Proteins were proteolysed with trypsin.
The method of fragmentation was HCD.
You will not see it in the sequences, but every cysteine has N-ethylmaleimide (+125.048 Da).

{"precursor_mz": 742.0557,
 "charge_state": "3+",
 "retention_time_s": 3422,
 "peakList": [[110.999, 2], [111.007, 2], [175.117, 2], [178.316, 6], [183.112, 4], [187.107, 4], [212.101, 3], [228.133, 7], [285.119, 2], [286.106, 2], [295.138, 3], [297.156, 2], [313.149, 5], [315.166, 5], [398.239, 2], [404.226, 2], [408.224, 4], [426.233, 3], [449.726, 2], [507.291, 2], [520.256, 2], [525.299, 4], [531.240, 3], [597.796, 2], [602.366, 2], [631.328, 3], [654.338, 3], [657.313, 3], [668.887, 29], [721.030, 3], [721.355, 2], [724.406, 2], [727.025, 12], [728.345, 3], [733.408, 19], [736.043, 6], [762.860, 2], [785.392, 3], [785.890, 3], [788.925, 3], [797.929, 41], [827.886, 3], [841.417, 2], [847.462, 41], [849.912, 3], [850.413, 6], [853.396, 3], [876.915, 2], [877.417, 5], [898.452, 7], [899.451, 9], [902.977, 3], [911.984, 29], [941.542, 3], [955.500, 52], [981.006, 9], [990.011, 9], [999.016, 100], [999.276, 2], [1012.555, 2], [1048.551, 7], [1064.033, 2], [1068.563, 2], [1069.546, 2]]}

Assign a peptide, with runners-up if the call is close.
GAVSSEVEEPARAPLEVVTQR
Certainty: firm

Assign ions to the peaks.
175.12 -> y1, 404.23 -> y3, 602.37 -> y5, 941.54 -> y8, 668.89 -> y12^2+, 733.41 -> y13^2+, 797.93 -> y14^2+, 847.46 -> y15^2+, 911.98 -> y16^2+, 955.50 -> y17^2+, 999.02 -> y18^2+, 1048.55 -> y19^2+, 228.13 -> b3, 315.17 -> b4, 531.24 -> b6, 724.41 -> y13-H2O^2+, 788.93 -> y14-H2O^2+, 902.98 -> y16-H2O^2+, 990.01 -> y18-H2O^2+, 297.16 -> b4-H2O, 187.11 -> int VS

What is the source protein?
Uncharacterized protein (FGENESH: predicted gene_8.75, A0A0K3CF81, Rhodotorula toruloides), residues 263 to 283 (other genes whose proteins hold it: 1).

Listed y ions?
y1, y3, y5, y8, y12, y13, y14, y15, y16, y17, y18 and y19.

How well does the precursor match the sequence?
The deviation from the calculated m/z of 742.0571 is -1.9 ppm.